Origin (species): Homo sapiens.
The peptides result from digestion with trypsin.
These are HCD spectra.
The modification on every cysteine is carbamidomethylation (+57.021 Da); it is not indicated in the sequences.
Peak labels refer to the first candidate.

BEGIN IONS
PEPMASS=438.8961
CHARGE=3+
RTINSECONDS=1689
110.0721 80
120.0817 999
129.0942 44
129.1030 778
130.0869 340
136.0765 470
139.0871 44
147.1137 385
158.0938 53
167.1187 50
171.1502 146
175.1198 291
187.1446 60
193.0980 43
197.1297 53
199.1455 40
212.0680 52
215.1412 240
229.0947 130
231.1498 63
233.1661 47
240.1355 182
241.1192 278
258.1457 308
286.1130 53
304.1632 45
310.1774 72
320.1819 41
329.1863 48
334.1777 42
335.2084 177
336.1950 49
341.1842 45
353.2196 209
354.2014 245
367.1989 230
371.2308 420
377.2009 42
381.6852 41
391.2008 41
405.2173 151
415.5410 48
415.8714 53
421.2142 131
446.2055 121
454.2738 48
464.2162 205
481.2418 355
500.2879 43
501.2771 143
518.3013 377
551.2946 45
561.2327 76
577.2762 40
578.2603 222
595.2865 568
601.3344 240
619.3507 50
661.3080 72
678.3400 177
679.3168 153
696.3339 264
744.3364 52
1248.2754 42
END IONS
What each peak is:
147.11	y(1)
310.18	y(2)
367.20	y(3)
481.24	y(4)
595.29	y(5)
696.33	y(6)
258.15	b(2)
371.23	b(3)
518.30	b(4)
619.35	b(5)
129.10	y(1)-18
130.09	y(1)-17
464.22	y(4)-17
578.26	y(5)-17
240.14	b(2)-18
353.22	b(3)-18
354.20	b(3)-17
500.29	b(4)-18
501.28	b(4)-17
601.33	b(5)-18
229.09	int. NN
120.08	immonium F
136.08	immonium Y
Candidates, best first:
1) KEIFTTNNGYK, 0.99
PTMs: none; Theoretical neutral mass: 1313.6616 Da; Share of listed intensity explained: 68%; Taxon: Homo sapiens; Precursor neutral mass: 1313.666 Da